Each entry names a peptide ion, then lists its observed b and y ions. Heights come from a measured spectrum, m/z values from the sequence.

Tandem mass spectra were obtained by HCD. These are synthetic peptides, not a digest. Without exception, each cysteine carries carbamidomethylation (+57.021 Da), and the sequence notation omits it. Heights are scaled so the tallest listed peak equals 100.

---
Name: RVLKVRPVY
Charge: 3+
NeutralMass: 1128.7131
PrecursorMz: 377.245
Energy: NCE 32
peaks:
  - [182.081, 92.0, "y1"]
  - [256.177, 81.0, "b2"]
  - [281.150, 5.0, "y2"]
  - [298.716, 6.0, "b5++"]
  - [369.261, 58.0, "b3"]
  - [376.766, 40.0, "b6++"]
  - [378.202, 17.0, "y3"]
  - [425.293, 44.0, "b7++"]
  - [474.827, 45.0, "b8++"]
  - [497.356, 45.0, "b4"]
  - [534.303, 51.0, "y4"]
  - [596.424, 8.0, "b5"]
  - [633.372, 100.0, "y5"]
  - [761.467, 20.0, "y6"]

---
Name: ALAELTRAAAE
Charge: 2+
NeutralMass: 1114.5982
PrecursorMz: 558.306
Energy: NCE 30
peaks:
  - [148.060, 18.0, "y1"]
  - [185.128, 18.0, "b2"]
  - [219.098, 11.0, "y2"]
  - [256.166, 60.0, "b3"]
  - [290.135, 3.0, "y3"]
  - [378.224, 2.0, "b7++"]
  - [385.208, 6.0, "b4"]
  - [413.743, 16.0, "b8++"]
  - [430.727, 4.0, "y8++"]
  - [449.261, 7.0, "b9++"]
  - [498.292, 3.0, "b5"]
  - [522.788, 3.0, "y10++"]
  - [755.441, 4.0, "b7"]
  - [826.478, 13.0, "b8"]
  - [860.447, 100.0, "y8"]
  - [897.515, 15.0, "b9"]
  - [968.552, 12.0, "b10"]
  - [1044.568, 3.0, "y10"]

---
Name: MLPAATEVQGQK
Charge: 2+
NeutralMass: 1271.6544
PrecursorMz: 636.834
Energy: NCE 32
peaks:
  - [147.113, 12.0, "y1"]
  - [245.132, 14.0, "b2"]
  - [275.171, 2.0, "y2"]
  - [332.193, 13.0, "y3"]
  - [342.185, 2.0, "b3"]
  - [460.251, 10.0, "y4"]
  - [484.259, 2.0, "b5"]
  - [514.772, 100.0, "y10++"]
  - [559.320, 11.0, "y5"]
  - [571.314, 3.0, "y11++"]
  - [688.362, 13.0, "y6"]
  - [789.410, 27.0, "y7"]
  - [860.447, 47.0, "y8"]
  - [931.484, 30.0, "y9"]
  - [941.476, 2.0, "b9"]
  - [1028.537, 46.0, "y10"]
  - [1126.556, 2.0, "b11"]

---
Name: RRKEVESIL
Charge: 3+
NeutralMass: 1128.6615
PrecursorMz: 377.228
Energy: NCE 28
peaks:
  - [132.102, 50.0, "y1"]
  - [221.156, 2.0, "b3++"]
  - [245.186, 1.0, "y2"]
  - [285.677, 3.0, "b4++"]
  - [335.211, 1.0, "b5++"]
  - [399.733, 23.0, "b6++"]
  - [443.249, 100.0, "b7++"]
  - [499.791, 72.0, "b8++"]
  - [885.490, 3.0, "b7"]

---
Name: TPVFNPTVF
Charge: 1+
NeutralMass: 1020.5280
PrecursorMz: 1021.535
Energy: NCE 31
peaks:
  - [166.086, 7.0, "y1"]
  - [199.108, 39.0, "b2"]
  - [265.155, 16.0, "y2"]
  - [298.176, 76.0, "b3"]
  - [366.202, 5.0, "y3"]
  - [445.245, 56.0, "b4"]
  - [463.255, 72.0, "y4"]
  - [559.287, 100.0, "b5"]
  - [577.298, 14.0, "y5"]
  - [656.340, 11.0, "b6"]
  - [757.388, 16.0, "b7"]
  - [856.456, 17.0, "b8"]

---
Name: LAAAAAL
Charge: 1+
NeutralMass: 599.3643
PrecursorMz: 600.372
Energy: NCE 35
peaks:
  - [132.102, 13.0, "y1"]
  - [185.128, 15.0, "b2"]
  - [203.139, 15.0, "y2"]
  - [256.166, 91.0, "b3"]
  - [274.176, 7.0, "y3"]
  - [327.203, 100.0, "b4"]
  - [345.213, 9.0, "y4"]
  - [398.240, 99.0, "b5"]
  - [469.277, 51.0, "b6"]

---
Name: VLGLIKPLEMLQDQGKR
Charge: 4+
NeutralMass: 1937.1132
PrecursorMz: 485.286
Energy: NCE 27
peaks:
  - [175.119, 2.0, "y1"]
  - [213.160, 12.0, "b2"]
  - [244.651, 2.0, "y4++"]
  - [270.181, 2.0, "b3"]
  - [302.164, 1.0, "y5++"]
  - [360.235, 2.0, "y3"]
  - [366.193, 2.0, "y6++"]
  - [422.735, 3.0, "y7++"]
  - [438.899, 2.0, "y11+++"]
  - [481.598, 3.0, "y12+++"]
  - [488.294, 4.0, "y4"]
  - [519.292, 3.0, "y13+++"]
  - [552.777, 2.0, "y9++"]
  - [556.987, 3.0, "y14+++"]
  - [575.994, 100.0, "y15+++"]
  - [603.321, 9.0, "y5"]
  - [613.689, 25.0, "y16+++"]
  - [657.845, 29.0, "y11++"]
  - [721.893, 10.0, "y12++"]
  - [731.379, 12.0, "y6"]
  - [778.435, 4.0, "y13++"]
  - [844.464, 3.0, "y7"]
  - [863.488, 1.0, "y15++"]
  - [882.508, 8.0, "b16++"]
  - [975.504, 1.0, "y8"]

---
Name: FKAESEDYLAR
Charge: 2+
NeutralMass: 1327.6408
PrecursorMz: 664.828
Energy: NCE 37
peaks:
  - [175.119, 25.0, "y1"]
  - [246.156, 5.0, "y2"]
  - [276.171, 18.0, "b2"]
  - [347.208, 11.0, "b3"]
  - [359.240, 5.0, "y3"]
  - [476.250, 2.0, "b4"]
  - [522.303, 43.0, "y4"]
  - [591.293, 10.0, "y10++"]
  - [637.330, 14.0, "y5"]
  - [766.373, 7.0, "y6"]
  - [853.405, 36.0, "y7"]
  - [982.448, 31.0, "y8"]
  - [1053.485, 100.0, "y9"]
  - [1181.580, 2.0, "y10"]

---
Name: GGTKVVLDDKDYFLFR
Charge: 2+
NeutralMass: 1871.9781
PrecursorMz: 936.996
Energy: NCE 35
peaks:
  - [175.119, 25.0, "y1"]
  - [216.098, 6.0, "b3"]
  - [322.187, 10.0, "y2"]
  - [344.193, 18.0, "b4"]
  - [435.271, 10.0, "y3"]
  - [443.261, 100.0, "b5"]
  - [542.330, 34.0, "b6"]
  - [582.340, 9.0, "y4"]
  - [609.793, 2.0, "y9++"]
  - [655.414, 10.0, "b7"]
  - [666.335, 3.0, "y10++"]
  - [715.869, 6.0, "y11++"]
  - [745.403, 76.0, "y5"]
  - [765.404, 4.0, "y12++"]
  - [770.441, 3.0, "b8"]
  - [829.451, 5.0, "y13++"]
  - [860.430, 15.0, "y6"]
  - [879.975, 2.0, "y14++"]
  - [885.468, 2.0, "b9"]
  - [908.486, 1.0, "y15++"]
  - [988.525, 48.0, "y7"]
  - [1103.552, 40.0, "y8"]
  - [1128.589, 3.0, "b11"]
  - [1218.579, 52.0, "y9"]
  - [1331.663, 79.0, "y10"]
  - [1430.731, 90.0, "y11"]
  - [1438.721, 1.0, "b13"]
  - [1529.800, 37.0, "y12"]
  - [1657.895, 2.0, "y13"]

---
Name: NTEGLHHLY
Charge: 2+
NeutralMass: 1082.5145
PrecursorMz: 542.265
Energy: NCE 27
peaks:
  - [182.081, 77.0, "y1"]
  - [216.098, 77.0, "b2"]
  - [295.165, 25.0, "y2"]
  - [345.140, 9.0, "b3"]
  - [370.198, 8.0, "y6++"]
  - [395.186, 10.0, "b7++"]
  - [402.162, 9.0, "b4"]
  - [432.224, 35.0, "y3"]
  - [434.719, 16.0, "y7++"]
  - [451.728, 35.0, "b8++"]
  - [485.243, 58.0, "y8++"]
  - [515.246, 3.0, "b5"]
  - [569.283, 41.0, "y4"]
  - [652.305, 6.0, "b6"]
  - [682.367, 10.0, "y5"]
  - [739.389, 95.0, "y6"]
  - [789.364, 39.0, "b7"]
  - [868.431, 100.0, "y7"]
  - [902.448, 10.0, "b8"]
  - [969.479, 9.0, "y8"]

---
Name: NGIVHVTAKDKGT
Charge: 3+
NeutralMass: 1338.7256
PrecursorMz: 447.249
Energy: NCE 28
peaks:
  - [120.066, 4.0, "y1"]
  - [172.072, 27.0, "b2"]
  - [177.087, 2.0, "y2"]
  - [274.656, 1.0, "y5++"]
  - [285.156, 19.0, "b3"]
  - [305.182, 4.0, "y3"]
  - [310.174, 2.0, "y6++"]
  - [360.698, 4.0, "y7++"]
  - [361.203, 2.0, "b7++"]
  - [410.232, 8.0, "y8++"]
  - [420.209, 7.0, "y4"]
  - [478.762, 61.0, "y9++"]
  - [521.283, 2.0, "b5"]
  - [528.296, 100.0, "y10++"]
  - [548.304, 4.0, "y5"]
  - [582.330, 2.0, "b11++"]
  - [584.838, 17.0, "y11++"]
  - [613.349, 43.0, "y12++"]
  - [619.341, 8.0, "y6"]
  - [620.352, 2.0, "b6"]
  - [720.389, 14.0, "y7"]
  - [721.399, 4.0, "b7"]
  - [819.457, 12.0, "y8"]
  - [956.516, 1.0, "y9"]

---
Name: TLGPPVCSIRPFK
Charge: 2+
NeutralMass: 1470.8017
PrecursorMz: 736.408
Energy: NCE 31
peaks:
  - [147.113, 7.0, "y1"]
  - [215.139, 14.0, "b2"]
  - [272.160, 10.0, "b3"]
  - [294.181, 4.0, "y2"]
  - [369.213, 3.0, "b4"]
  - [391.234, 14.0, "y3"]
  - [503.779, 1.0, "y8++"]
  - [547.335, 9.0, "y4"]
  - [552.305, 14.0, "y9++"]
  - [565.334, 3.0, "b6"]
  - [600.832, 100.0, "y10++"]
  - [629.342, 88.0, "y11++"]
  - [660.419, 4.0, "y5"]
  - [685.884, 6.0, "y12++"]
  - [747.451, 12.0, "y6"]
  - [907.482, 27.0, "y7"]
  - [1006.550, 9.0, "y8"]
  - [1081.582, 5.0, "b10"]
  - [1103.603, 54.0, "y9"]
  - [1200.656, 8.0, "y10"]
  - [1257.677, 22.0, "y11"]